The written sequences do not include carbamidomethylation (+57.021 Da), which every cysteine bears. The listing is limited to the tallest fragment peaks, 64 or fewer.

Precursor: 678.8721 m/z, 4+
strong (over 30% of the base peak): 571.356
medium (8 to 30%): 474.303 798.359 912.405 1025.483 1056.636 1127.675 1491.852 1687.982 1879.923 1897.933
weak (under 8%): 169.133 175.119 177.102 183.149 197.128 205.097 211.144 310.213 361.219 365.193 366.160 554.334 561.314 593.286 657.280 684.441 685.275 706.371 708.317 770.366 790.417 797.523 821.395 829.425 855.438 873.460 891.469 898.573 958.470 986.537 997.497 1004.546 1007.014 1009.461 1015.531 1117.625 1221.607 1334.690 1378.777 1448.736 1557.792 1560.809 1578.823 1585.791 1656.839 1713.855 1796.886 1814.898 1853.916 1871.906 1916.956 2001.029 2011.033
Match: unknown
Observed mass: 2711.459 Da

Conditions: The proteins underwent trypsin digestion. The peptides were measured on Orbitrap Fusion Lumos.